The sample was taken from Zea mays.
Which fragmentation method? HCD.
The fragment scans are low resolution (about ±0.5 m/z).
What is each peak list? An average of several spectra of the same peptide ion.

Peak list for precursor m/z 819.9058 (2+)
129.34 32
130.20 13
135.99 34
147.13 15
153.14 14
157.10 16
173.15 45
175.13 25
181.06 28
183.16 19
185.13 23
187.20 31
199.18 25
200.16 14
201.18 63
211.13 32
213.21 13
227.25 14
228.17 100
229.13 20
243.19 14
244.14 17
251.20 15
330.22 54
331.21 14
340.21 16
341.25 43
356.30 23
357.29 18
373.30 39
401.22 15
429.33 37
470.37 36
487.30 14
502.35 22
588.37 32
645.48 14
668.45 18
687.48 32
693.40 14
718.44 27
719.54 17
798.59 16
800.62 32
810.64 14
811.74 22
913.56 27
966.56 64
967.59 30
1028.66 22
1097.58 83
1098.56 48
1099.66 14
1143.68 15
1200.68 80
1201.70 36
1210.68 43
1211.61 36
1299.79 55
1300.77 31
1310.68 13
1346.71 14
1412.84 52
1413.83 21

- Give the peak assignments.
  175.13 → y1 +R
373.30 → y3 +PT
502.35 → y4 +E
718.44 → y6 +SE
966.56 → y8 +FT
1097.58 → y9 +M
1210.68 → y10 +I
201.18 → b2 +SL
330.22 → b3 +E
429.33 → b4 +V
157.10 → y1-H2O
356.30 → y3-NH3
183.16 → b2-H2O
173.15 → a2
645.48 → a6
401.22 → a4 or y7-H2O^2
967.59 → y8+i
1098.56 → y9+i
1211.61 → y10+i

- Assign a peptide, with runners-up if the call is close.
  SLEVIMFTSEEPTR (prob. 99%)

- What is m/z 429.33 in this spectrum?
  The peak at m/z 429.33 is b4: the first 4 residues (SLEV), charge 1+.

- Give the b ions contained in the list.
  b2, b3 and b4.

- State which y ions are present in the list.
  y1, y3, y4, y6, y8, y9 and y10.